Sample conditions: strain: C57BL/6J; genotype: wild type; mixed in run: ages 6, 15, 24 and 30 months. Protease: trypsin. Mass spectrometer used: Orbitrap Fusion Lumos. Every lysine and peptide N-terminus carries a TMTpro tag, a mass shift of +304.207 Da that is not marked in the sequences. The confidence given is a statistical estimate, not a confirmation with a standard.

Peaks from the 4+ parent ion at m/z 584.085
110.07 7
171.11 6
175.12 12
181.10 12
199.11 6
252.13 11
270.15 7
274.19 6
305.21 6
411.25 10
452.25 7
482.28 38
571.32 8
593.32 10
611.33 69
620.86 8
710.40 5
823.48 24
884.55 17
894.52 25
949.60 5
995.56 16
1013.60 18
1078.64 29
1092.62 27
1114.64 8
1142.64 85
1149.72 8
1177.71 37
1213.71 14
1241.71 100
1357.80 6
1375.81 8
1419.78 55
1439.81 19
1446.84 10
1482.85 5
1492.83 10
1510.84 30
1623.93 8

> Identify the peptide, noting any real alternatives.
  M[+15.9949]KEEVPTALVEAHVR - 0.99

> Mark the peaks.
mz,ion
110.07,H immonium
171.11,PT-CO internal
175.12,y1+
181.10,PT-H2O internal
199.11,PT internal
252.13,PTA-H2O internal
270.15,PTA internal
274.19,y2+
305.21,whole tag
411.25,y3+
452.25,b1+
482.28,y4+
593.32,y5-H2O+
611.33,y5+
710.40,y6+
823.48,y7+
884.55,b2+
894.52,y8+
949.60,b3-CH4SO+
995.56,y9+
1013.60,b3+
1078.64,b4-CH4SO+
1092.62,y10+
1114.64,a4+
1142.64,b4+
1177.71,b5-CH4SO+
1213.71,a5+
1241.71,b5+
1375.81,b7-CH4SO+
1439.81,b7+
1446.84,b8-CH4SO+
1482.85,a8+
1492.83,b8-H2O+
1510.84,b8+
1623.93,b9+